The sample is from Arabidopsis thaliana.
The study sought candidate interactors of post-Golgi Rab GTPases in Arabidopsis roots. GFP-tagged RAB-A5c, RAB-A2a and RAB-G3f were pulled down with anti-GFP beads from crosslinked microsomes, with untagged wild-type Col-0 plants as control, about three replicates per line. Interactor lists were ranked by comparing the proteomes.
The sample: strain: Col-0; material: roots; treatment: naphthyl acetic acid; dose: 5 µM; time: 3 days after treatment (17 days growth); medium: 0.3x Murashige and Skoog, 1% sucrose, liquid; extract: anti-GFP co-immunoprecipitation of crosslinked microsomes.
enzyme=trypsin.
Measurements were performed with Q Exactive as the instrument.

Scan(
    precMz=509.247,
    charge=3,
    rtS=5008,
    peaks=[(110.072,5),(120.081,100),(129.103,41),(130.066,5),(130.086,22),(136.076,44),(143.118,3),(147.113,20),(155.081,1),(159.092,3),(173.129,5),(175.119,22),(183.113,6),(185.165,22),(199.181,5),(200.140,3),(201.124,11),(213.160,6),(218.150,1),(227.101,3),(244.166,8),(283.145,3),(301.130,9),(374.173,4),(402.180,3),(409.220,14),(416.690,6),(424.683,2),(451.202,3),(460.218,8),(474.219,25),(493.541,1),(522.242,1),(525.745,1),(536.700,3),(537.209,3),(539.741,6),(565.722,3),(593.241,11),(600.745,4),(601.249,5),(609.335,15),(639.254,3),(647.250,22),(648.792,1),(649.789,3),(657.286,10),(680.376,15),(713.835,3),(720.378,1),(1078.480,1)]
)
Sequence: VLLGGGWPEMVMAK + a potassium ion in place of a proton (+37.956 Da) (site open)
Match confidence: possible, 40%
Lower-ranked matches: something else (possible, 60%)
Ion assignments: 129.103 y1-H2O; 185.165 a2; 130.086 y1-NH3; 147.113 y1; 201.124 y2-NH3; 213.160 b2; 601.249 y11^2 13C; 600.745 y11^2; 713.835 y13^2; 159.092 immonium W; 200.140 y2-H2O; 218.150 y2; 1078.480 b10